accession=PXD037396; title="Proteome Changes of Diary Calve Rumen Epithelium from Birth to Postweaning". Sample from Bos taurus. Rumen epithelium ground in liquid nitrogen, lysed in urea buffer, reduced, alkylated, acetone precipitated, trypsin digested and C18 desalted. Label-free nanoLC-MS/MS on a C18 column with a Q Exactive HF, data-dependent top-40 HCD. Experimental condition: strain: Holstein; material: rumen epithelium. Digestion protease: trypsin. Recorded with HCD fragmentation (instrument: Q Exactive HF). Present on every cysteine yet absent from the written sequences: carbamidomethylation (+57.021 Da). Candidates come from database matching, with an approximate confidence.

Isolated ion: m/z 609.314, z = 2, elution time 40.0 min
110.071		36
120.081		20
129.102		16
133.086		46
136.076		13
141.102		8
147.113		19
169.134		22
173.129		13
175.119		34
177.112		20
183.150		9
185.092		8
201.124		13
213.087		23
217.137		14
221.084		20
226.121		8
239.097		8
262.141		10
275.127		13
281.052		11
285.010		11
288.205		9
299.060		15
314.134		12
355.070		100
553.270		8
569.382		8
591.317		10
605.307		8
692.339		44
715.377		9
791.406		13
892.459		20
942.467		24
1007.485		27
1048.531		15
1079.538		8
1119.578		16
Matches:
#1 LPDTVSAIMDR (confidence 0.99)
Elemental formula: C51H88N14O18S
Monoisotopic mass: 1216.6122 Da
Intensity explained: 22%
Cleavages seen: 6 of 10
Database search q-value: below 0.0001
Protein's organism: Bos taurus
Fragment matches: 175.119 (y1) | 605.307 (y5) | 692.339 (y6) | 791.406 (y7) | 892.459 (y8) | 1007.485 (y9) | 183.150 (a2) | 314.134 (PDT internal)